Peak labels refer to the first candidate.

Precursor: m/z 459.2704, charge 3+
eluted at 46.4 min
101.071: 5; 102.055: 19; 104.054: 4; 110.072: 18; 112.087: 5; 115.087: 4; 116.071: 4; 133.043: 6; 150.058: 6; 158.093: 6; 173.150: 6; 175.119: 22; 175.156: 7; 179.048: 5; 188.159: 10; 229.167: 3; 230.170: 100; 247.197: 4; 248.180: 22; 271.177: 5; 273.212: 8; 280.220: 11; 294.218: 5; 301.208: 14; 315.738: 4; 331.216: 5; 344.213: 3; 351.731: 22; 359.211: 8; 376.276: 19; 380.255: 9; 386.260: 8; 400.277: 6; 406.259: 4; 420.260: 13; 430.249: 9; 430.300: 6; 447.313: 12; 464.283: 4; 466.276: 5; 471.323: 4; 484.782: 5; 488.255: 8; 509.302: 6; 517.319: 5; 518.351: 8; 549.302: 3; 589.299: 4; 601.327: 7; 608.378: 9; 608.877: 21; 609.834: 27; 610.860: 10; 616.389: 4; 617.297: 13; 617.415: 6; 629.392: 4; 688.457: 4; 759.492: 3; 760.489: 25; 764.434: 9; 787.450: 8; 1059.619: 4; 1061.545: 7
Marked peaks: 230.170 -> tag ion; 175.119 -> y1; 102.055 -> imm E; 617.297 -> b3; 380.255 -> y4^2; 359.211 -> b1; 488.255 -> b2; 509.302 -> y6^2; 158.093 -> y1-NH3; 112.087 -> imm R-NH3; 331.216 -> a1; 629.392 -> y3-NH3; 589.299 -> a3
Match: (tmt)-EEEINK(tmt)R (confidence 30%) or anything else (confidence 70%)

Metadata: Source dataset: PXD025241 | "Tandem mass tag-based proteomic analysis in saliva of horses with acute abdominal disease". Biological source: Equus caballus. Proteins were cut into peptides with trypsin. MS used: Q Exactive Plus.